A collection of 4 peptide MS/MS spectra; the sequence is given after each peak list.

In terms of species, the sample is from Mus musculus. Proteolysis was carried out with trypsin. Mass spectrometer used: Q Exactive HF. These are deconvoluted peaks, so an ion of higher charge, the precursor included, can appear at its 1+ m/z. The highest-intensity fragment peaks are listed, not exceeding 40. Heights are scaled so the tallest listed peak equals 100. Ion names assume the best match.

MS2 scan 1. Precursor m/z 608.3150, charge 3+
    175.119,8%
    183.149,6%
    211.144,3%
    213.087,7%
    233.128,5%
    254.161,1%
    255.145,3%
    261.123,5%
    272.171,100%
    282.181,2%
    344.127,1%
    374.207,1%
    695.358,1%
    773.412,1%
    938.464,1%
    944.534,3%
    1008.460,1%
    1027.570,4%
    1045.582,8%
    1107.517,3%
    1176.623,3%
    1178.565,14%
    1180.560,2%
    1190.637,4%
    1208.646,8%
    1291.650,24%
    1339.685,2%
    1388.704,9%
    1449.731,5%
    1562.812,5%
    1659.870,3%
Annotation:
  175.119 y1 +R
  272.171 y2 +P
  1449.731 y12
  1562.812 y13 +L
  1659.870 y14 +P
  261.123 b2 +YP
  374.207 b3 +L
  944.534 b8
  1208.646 b10 +YT
  1339.685 b11 +M
  254.161 y2-H2O
  255.145 y2-NH3
  1008.460 y8-H2O
  1190.637 b10-H2O
  233.128 a2
  183.149 internal PL-CO
  211.144 internal PL
  213.087 internal PD
  282.181 internal PLA
  344.127 internal MPD
Candidates:
- YPLAVRPFYTMPDPR - 0.95
Mods: none
Molecular formula: C86H127N21O21S
Intensity explained: 71%
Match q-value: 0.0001
Residues whose order the peaks leave open: A4-F8, Y9-T10, P12-D13

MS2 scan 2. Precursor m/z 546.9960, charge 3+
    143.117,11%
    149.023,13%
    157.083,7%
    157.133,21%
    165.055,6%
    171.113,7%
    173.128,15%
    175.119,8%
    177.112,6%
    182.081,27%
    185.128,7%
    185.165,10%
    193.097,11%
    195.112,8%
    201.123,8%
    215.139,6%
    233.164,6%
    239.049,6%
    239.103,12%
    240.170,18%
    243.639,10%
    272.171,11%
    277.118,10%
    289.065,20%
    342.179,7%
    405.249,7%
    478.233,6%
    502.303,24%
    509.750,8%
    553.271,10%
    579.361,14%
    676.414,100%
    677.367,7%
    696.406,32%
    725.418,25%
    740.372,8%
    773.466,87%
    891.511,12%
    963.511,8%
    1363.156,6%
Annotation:
  175.119 y1 +R
  272.171 y2 +P
  579.361 y5 +PLP
  676.414 y6 +P
  773.466 y7 +P
  171.113 b2 +GL
  143.117 a2
  240.170 a3
  195.112 internal PP
  405.249 internal LPPP
  502.303 internal PPPPL
Candidates:
- GLPPPPPPLPPPLPPR - 0.90
Mods: none
Molecular formula: C81H127N19O17
Intensity explained: 47%
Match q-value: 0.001
Residues whose order the peaks leave open: G1-L2, P3-L9, P12-P14

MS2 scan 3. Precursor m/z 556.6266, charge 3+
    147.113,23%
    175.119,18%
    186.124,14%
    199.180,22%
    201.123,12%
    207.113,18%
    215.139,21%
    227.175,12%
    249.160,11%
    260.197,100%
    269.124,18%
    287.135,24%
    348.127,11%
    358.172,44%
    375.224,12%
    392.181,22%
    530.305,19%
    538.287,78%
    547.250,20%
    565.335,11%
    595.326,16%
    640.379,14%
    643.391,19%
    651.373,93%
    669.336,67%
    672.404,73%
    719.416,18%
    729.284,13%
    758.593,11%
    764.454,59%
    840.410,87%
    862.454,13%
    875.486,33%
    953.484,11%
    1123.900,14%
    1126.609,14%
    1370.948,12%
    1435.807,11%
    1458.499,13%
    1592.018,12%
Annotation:
  147.113 y1 +K
  260.197 y2 +L
  375.224 y3 +D
  538.287 y4 +Y
  651.373 y5 +L
  764.454 y6 +L
  1126.609 y9 +SFQ
  287.135 b3 +ASQ
  358.172 b4 +A
  875.486 y7-NH3
  269.124 b3-H2O
  199.180 internal LL-CO
  227.175 internal LL
  392.181 internal LYD
  547.250 internal PSSFQ
Candidates:
- ASQAPSSFQLLYDLK - 0.99
Mods: none
Molecular formula: C76H118N18O24
Intensity explained: 52%
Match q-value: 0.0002
Residues whose order the peaks leave open: A1-Q3, P5-S6, S7-Q9

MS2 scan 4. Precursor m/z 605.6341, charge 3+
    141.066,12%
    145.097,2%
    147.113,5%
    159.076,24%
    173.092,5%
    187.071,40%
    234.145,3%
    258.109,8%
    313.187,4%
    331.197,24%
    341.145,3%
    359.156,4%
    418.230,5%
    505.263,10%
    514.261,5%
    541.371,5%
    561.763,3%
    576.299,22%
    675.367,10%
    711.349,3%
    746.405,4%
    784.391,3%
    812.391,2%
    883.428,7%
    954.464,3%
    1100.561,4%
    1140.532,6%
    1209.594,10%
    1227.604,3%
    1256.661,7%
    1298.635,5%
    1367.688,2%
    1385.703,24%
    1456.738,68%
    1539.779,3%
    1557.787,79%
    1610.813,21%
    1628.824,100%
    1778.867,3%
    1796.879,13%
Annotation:
  147.113 y1 +K
  234.145 y2 +S
  331.197 y3 +P
  418.230 y4 +S
  505.263 y5 +S
  576.299 y6 +A
  675.367 y7 +V
  746.405 y8 +A
  1100.561 y12
  1256.661 y13 +R
  1385.703 y14 +E
  1456.738 y15 +A
  1557.787 y16 +T
  1628.824 y17 +A
  187.071 b2 +GE
  258.109 b3 +A
  359.156 b4 +T
  812.391 b8
  1140.532 b12
  313.187 y3-H2O
  1367.688 y14-H2O
  1539.779 y16-H2O
  1610.813 y17-H2O
  341.145 b4-H2O
  561.763 b12-H2O^2
  159.076 a2
  784.391 a8
  145.097 internal AT-CO
  173.092 internal AT
Candidates:
- GEATAERPGEAAVASSPSK - 0.99
Mods: none
Molecular formula: C74H123N23O30
Intensity explained: 88%
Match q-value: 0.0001
Residues whose order the peaks leave open: G1-E2, G9-A11